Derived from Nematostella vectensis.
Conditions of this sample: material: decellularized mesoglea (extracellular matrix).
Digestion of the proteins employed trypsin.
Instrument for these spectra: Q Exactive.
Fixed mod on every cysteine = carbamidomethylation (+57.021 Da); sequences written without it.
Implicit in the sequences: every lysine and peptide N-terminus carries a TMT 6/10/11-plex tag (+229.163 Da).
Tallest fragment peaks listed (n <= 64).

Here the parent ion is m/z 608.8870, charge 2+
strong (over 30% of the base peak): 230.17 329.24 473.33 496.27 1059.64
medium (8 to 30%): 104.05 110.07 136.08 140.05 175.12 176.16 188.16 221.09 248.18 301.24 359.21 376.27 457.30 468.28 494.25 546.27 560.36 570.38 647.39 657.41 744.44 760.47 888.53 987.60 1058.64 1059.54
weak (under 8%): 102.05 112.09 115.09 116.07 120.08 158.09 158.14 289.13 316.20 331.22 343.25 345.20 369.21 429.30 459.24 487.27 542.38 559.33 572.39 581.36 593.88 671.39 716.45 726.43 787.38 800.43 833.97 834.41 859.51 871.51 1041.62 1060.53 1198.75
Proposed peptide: VQLSSPK (prob. 99%)
Chemical formula: C49[13C]8H99N11[15N]2O15; Calculated monoisotopic mass: 1215.7593 Da; Protein match: COP9 signalosome complex subunit 3 (NEMVEDRAFT_v1g208153, A7S7W5); Residues: 14-20; Residues whose order the peaks leave open: none
Assignments:
230.17,whole tag
473.33,y2
329.24,b1
457.30,b2
301.24,a1
647.39,y4
376.27,y1
888.53,y6
560.36,y3
744.44,b5
760.47,y5
657.41,b4
570.38,b3
542.38,a3
726.43,b5-H2O
871.51,y6-NH3
429.30,a2
716.45,a5